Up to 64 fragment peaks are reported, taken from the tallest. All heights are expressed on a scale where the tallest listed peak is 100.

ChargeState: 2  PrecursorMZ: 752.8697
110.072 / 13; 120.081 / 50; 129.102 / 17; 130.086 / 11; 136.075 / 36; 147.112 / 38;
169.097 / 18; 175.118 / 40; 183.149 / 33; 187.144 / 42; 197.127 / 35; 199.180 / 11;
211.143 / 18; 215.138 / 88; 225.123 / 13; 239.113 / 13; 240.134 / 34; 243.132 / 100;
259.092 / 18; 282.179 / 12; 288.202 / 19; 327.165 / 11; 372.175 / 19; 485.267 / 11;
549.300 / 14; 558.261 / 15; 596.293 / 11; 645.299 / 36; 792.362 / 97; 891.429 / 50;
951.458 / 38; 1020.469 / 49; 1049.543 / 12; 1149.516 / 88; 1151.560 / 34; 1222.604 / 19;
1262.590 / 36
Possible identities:
1. ELIEEVFSGYYR	high, 99%
Mods: none; Calculated mass: 1503.7246 Da; Precursor mass error: +0.2 ppm; Backbone bonds with an ion: 8 of 11; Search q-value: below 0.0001; From protein: Protein BUR2 (BUR2, Q05949); Location: 196-207; Taxon: Saccharomyces cerevisiae; Neutral mass: 1503.725 Da
Assigned peaks:
175.118: y(1)
558.261: y(4)
645.299: y(5)
792.362: y(6)
891.429: y(7)
1020.469: y(8)
1149.516: y(9)
1262.590: y(10)
243.132: b(2)
485.267: b(4)
225.123: b(2)-H2O
596.293: b(5)-H2O
215.138: a(2)
259.092: int EE
372.175: int IEE
120.081: imm F
136.075: imm Y

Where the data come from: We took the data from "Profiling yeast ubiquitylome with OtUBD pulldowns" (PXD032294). Source organism: Saccharomyces cerevisiae. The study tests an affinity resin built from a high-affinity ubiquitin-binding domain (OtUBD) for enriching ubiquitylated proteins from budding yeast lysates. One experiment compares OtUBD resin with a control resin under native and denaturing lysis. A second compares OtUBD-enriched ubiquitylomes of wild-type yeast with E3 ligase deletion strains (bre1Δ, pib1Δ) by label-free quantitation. Recorded for this sample: material: whole cell lysate, affinity pulldown eluate; medium: YPD; time: mid-exponential phase. Protease: trypsin. Spectra from Q Exactive.